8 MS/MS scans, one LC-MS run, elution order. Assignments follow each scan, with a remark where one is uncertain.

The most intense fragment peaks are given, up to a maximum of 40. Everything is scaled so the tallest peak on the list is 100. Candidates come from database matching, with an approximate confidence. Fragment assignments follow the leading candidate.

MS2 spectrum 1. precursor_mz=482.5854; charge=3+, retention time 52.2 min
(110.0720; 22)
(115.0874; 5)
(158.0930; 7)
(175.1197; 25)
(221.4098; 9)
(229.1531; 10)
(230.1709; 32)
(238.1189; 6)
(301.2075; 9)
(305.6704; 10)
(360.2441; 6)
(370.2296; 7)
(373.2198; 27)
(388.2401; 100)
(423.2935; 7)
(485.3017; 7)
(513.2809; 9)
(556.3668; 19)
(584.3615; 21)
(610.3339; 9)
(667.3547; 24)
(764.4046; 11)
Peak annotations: y1 +R 175.12 | y3 +PT 373.22 | b1 +[TMT6plex]-A 301.21 | b2 +S 388.24 | b4 +PV 584.36 | y1-NH3 158.09 | y5-H3PO4 513.28 | y6-H3PO4 610.33 | y6-H3PO4++ 305.67 | y7-H3PO4 667.35 | y8-H3PO4 764.40 | b2-H2O 370.23 | a2 360.24 | a4 556.37 | intact tag 230.17
Putative IDs:
  [TMT6plex]-ASPVPGPGT[Phospho]PTR (prob. 98%)
Formula: C57[13C]4H102N16[15N]O21P
Precursor error: +4.5 ppm
Intensity explained: 82%
Residues whose order the peaks leave open: P3-V4, P5-T9, P10-T11

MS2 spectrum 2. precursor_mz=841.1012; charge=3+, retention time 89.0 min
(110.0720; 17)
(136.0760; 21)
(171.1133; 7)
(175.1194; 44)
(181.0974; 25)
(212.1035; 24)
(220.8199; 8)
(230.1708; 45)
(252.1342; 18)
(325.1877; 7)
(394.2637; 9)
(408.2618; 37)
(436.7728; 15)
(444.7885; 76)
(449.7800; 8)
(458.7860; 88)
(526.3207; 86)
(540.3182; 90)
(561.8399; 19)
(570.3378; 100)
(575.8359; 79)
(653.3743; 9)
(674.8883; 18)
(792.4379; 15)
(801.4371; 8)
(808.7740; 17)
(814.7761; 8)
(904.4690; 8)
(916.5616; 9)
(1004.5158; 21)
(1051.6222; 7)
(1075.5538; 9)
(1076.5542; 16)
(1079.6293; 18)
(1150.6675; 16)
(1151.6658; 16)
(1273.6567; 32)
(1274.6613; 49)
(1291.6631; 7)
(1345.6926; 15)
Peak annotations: y1 +R 175.12 | y5 570.34 | b3++ +[TMT6plex]-K[TMT6plex]NN 408.26 | b4 +T 916.56 | b4++ 458.79 | b5 +Y 1079.63 | b5++ 540.32 | b6 +A 1150.67 | b6++ 575.84 | b8++ +PT 674.89 | y6-H3PO4 653.37 | y9-H3PO4 1004.52 | y10-H3PO4 1075.55 | y12-H3PO4 1273.66 | b4-H2O++ 449.78 | int. PN 212.10 | int. PNL 325.19 | immonium Y 136.08 | intact tag 230.17 | b6 13C 1151.67 | y12-H3PO4 13C 1274.66
Putative IDs:
  [TMT6plex]-K[TMT6plex]NNTYAPTATSYT[Phospho]PNLAR (prob. 90%)
  [TMT6plex]-K[TMT6plex]NNTYAPTATS[Phospho]YTPNLAR (prob. 5%)
These differ only in where the modification sits.
Formula: C102[13C]8H176N27[15N]2O36P
Precursor error: +1.5 ppm
Intensity explained: 66%
Residues whose order the peaks leave open: K1-N3, P7-T8, A9-T13, P14-A17

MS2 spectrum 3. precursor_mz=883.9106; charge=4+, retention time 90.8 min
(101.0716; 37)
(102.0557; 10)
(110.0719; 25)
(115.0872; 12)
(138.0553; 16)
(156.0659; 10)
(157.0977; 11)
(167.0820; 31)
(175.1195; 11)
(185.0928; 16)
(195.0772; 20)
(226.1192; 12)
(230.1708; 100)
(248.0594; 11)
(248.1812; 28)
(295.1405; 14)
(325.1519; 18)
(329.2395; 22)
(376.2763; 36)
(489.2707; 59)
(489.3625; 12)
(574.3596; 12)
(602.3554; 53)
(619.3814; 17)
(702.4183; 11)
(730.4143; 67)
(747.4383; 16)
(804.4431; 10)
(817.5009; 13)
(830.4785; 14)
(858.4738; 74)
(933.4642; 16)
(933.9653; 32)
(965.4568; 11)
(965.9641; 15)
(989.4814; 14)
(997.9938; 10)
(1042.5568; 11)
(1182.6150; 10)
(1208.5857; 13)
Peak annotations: y1 +K[TMT6plex] 376.28 | y2 +L 489.36 | b1 +[TMT6plex]-V 329.24 | b2 +C[Carbamidomethyl] 489.27 | b3 +L 602.36 | b4 +Q 730.41 | b5 +Q 858.47 | b7 +PS 1042.56 | y17-H3PO4++ 965.46 | b9-H3PO4 1182.62 | a3 574.36 | a4 702.42 | a5 830.48 | immonium Q 101.07 | immonium E 102.06 | intact tag 230.17 | y17-H3PO4++ 13C 965.96
Putative IDs:
  [TMT6plex]-VC[Carbamidomethyl]LQQPSAS[Phospho]PQGGSSFESRGSDTGS[Phospho]M[Oxidation]LK[TMT6plex] (prob. 20%)
  [TMT6plex]-VC[Carbamidomethyl]LQQPSAS[Phospho]PQGGSSFES[Phospho]RGSDTGSM[Oxidation]LK[TMT6plex] (prob. 10%)
  [TMT6plex]-VC[Carbamidomethyl]LQQPSAS[Phospho]PQGGS[Phospho]SFESRGSDTGSM[Oxidation]LK[TMT6plex] (prob. 10%)
  [TMT6plex]-VC[Carbamidomethyl]LQQPSAS[Phospho]PQGGSS[Phospho]FESRGSDTGSM[Oxidation]LK[TMT6plex] (prob. 10%)
  something else (prob. 50%)
These differ only in where the modification sits.

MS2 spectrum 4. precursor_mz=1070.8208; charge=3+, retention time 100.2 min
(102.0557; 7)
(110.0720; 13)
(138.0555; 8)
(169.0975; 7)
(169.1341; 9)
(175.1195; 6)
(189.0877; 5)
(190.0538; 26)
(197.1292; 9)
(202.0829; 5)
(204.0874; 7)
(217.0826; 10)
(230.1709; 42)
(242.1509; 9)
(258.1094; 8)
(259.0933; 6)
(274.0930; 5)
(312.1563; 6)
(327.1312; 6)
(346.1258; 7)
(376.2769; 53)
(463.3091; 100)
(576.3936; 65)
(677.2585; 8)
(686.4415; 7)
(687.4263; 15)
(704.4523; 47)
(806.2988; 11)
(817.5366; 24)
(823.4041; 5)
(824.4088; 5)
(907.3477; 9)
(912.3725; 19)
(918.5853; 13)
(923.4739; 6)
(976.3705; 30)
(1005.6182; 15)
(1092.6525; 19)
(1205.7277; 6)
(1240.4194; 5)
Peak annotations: y1 +K[TMT6plex] 376.28 | y2 +S 463.31 | y3 +L 576.39 | y4 +Q 704.45 | y5 +L 817.54 | y6 +T 918.59 | y7 +S 1005.62 | y8 +S 1092.65 | y9 +L 1205.73 | b1 +[Acetyl]-M[Oxidation] 190.05 | b5 677.26 | b6 +E 806.30 | b7 +T 907.35 | y4-H2O 686.44 | y4-NH3 687.43 | b8-H3PO4 976.37 | b10-H2O 1240.42 | int. ST 189.09 | int. SN 202.08 | int. SE 217.08 | int. LQ 242.15 | int. EE 259.09 | int. SEE 346.13 | immonium E 102.06 | intact tag 230.17
Putative IDs:
  [Acetyl]-M[Oxidation]EDSRETS[Phospho]PSSNNSSEELSSTLQLSK[TMT6plex] (prob. 85%)
  something else (prob. 15%)
Formula: C122[13C]4H210N34[15N]O58PS
Precursor error: +8.8 ppm
Intensity explained: 82%
Residues whose order the peaks leave open: E2-R5, S8-E17

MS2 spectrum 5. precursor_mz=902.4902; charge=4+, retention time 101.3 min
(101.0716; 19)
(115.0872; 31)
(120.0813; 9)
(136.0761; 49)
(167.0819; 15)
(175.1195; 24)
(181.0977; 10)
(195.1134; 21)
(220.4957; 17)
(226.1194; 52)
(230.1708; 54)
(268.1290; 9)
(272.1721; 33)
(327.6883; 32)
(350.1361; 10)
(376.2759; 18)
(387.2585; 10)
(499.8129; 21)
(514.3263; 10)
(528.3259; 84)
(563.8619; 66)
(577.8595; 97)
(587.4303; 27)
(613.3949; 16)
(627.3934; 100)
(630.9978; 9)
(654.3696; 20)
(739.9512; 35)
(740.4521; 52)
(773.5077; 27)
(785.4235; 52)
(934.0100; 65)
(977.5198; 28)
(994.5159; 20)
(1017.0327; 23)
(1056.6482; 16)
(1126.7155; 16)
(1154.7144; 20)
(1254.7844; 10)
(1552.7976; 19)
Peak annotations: y1 +R 175.12 | y2 +P 272.17 | y5 +PER 654.37 | y5++ 327.69 | y14++ 785.42 | b1 +[TMT6plex]-K[TMT6plex] 587.43 | b2 +W 773.51 | b2++ 387.26 | b4++ +PQ 499.81 | b5++ +G 528.33 | b6 +V 1154.71 | b6++ 577.86 | b7++ +V 627.39 | b9++ +PQ 739.95 | y14-NH3 1552.80 | a6 1126.72 | int. PP 195.11 | int. PQ 226.12 | immonium Q 101.07 | intact tag 230.17 | b9++ 13C 740.45
Putative IDs:
  [TMT6plex]-K[TMT6plex]WPQGVVPQPPPST[Phospho]PATTEITTTPERPR (prob. 70%)
  [TMT6plex]-K[TMT6plex]WPQGVVPQPPPS[Phospho]TPATTEITTTPERPR (prob. 15%)
These differ only in where the modification sits.

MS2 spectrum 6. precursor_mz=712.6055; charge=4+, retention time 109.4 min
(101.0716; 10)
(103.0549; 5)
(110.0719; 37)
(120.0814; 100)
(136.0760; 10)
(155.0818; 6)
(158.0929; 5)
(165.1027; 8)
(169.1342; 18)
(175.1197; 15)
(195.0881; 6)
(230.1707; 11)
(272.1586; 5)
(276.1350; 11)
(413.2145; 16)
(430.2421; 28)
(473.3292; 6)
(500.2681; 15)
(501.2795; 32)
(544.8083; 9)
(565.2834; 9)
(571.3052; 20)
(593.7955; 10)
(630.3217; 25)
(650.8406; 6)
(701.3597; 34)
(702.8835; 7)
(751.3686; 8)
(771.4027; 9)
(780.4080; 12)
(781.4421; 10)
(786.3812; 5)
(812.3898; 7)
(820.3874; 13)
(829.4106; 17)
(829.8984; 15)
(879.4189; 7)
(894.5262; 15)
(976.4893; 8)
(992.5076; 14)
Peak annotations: y1 +R 175.12 | y4 +PSA 430.24 | y5 +A 501.28 | y6 +E 630.32 | y7 +A 701.36 | y8 +Q 829.41 | y9 +F 976.49 | b6 879.42 | b7 +I 992.51 | b8++ +H 565.28 | b9++ +G 593.80 | b12++ +LSD 751.37 | y1-NH3 158.09 | y4-NH3 413.21 | y8-NH3 812.39 | b3-H3PO4 500.27 | b4-H3PO4 571.31 | b6-H3PO4 781.44 | b7-H3PO4 894.53 | b9-H3PO4++ 544.81 | int. HG 195.09 | int. FQ 276.14 | immonium Q 101.07 | immonium H 110.07 | immonium F 120.08 | intact tag 230.17
Putative IDs:
  [TMT6plex]-SNS[Phospho]APLIHGLSDSSPVFQAEAPSAR (prob. 65%)
  [TMT6plex]-S[Phospho]NSAPLIHGLSDSSPVFQAEAPSAR (prob. 30%)
These differ only in where the modification sits.

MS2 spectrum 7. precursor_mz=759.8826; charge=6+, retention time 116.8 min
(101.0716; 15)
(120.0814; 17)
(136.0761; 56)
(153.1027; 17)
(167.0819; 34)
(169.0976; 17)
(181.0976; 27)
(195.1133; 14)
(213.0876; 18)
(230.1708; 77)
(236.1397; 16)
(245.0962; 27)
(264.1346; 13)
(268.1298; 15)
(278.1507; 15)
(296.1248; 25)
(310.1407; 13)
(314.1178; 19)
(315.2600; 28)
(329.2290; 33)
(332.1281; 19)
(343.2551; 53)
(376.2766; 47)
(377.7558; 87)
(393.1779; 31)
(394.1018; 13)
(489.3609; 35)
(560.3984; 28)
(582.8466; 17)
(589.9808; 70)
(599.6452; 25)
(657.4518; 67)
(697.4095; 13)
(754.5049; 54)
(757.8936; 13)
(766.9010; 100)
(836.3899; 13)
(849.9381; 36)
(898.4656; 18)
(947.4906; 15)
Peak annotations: y1 +K[TMT6plex] 376.28 | y2 +L 489.36 | y3 +A 560.40 | y4 +P 657.45 | y4++ 329.23 | y5 +P 754.50 | y5++ 377.76 | y9++ 582.85 | b1 +[TMT6plex]-I 343.26 | b4 +PQE 697.41 | b12++ 766.90 | b12-H2O++ 757.89 | b14-H3PO4++ 849.94 | b15-H3PO4++ 898.47 | a1 315.26 | int. PA 169.10 | int. PP 195.11 | int. DP 213.09 | int. PM[Oxidation] 245.10 | int. PPD 310.14 | int. PM[Oxidation]S-H2O 314.12 | int. PM[Oxidation]S 332.13 | int. PDT[Phospho] 394.10 | immonium Q 101.07 | intact tag 230.17
Putative IDs:
  [TMT6plex]-IPQEPRPSPEGDPS[Phospho]PPPPPTPM[Oxidation]SALVPDT[Phospho]PPDTPPALK[TMT6plex] (prob. 25%)
  [TMT6plex]-IPQEPRPSPEGDPS[Phospho]PPPPPT[Phospho]PM[Oxidation]SALVPDTPPDTPPALK[TMT6plex] (prob. 15%)
  [TMT6plex]-IPQEPRPS[Phospho]PEGDPSPPPPPTPM[Oxidation]SALVPDT[Phospho]PPDTPPALK[TMT6plex] (prob. 15%)
  [TMT6plex]-IPQEPRPS[Phospho]PEGDPSPPPPPT[Phospho]PM[Oxidation]SALVPDTPPDTPPALK[TMT6plex] (prob. 10%)
  something else (prob. 35%)
These differ only in where the modification sits.

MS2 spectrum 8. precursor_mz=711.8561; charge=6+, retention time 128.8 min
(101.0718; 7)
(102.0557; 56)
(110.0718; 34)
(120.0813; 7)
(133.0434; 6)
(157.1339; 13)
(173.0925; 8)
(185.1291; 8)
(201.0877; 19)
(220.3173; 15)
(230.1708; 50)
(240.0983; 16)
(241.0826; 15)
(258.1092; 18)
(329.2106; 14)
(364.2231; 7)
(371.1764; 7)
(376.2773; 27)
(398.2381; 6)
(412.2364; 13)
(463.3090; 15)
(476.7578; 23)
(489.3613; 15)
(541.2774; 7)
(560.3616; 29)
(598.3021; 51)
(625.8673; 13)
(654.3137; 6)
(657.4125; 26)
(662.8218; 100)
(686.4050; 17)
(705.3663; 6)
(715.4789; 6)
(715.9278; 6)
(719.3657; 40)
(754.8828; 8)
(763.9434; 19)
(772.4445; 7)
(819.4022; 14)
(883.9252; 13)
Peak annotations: y1 +K[TMT6plex] 376.28 | y2 +S 463.31 | y3 +P 560.36 | y4 +P 657.41 | y4++ 329.21 | b4 686.41 | b5++ +H 412.24 | b6++ +E 476.76 | b7++ +E 541.28 | b8++ +N 598.30 | b9++ +E 662.82 | b10++ +L 719.37 | b11++ +A 754.88 | b12++ +E 819.40 | b13++ +E 883.93 | y9-H3PO4++ 715.93 | b9-NH3++ 654.31 | int. LA-CO 157.13 | int. AE-CO 173.09 | int. LA 185.13 | int. AE 201.09 | int. EQ-H2O 240.10 | int. EQ 258.11 | immonium Q 101.07 | immonium E 102.06 | immonium H 110.07 | immonium C(cam) 133.04 | intact tag 230.17
Putative IDs:
  [TMT6plex]-QLSQHEENELAEEQEALAEGLC[Carbamidomethyl]SM[Oxidation]K[TMT6plex]LS[Phospho]PPSK[TMT6plex] (prob. 85%)
  [TMT6plex]-QLSQHEENELAEEQEALAEGLC[Carbamidomethyl]S[Phospho]M[Oxidation]K[TMT6plex]LSPPSK[TMT6plex] (prob. 10%)
These differ only in where the modification sits.
Formula: C169[13C]12H297N43[15N]3O65PS2
Precursor error: +2.1 ppm
Intensity explained: 84%
Residues whose order the peaks leave open: Q1-Q4, Q14-S27

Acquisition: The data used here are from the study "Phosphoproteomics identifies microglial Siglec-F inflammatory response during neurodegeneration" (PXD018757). Taxonomy: Mus musculus. The sample: method: TMT labelled, phosphopeptide enrichment, LC-MS/MS. Cleavage enzyme: trypsin. Fragmentation used: HCD.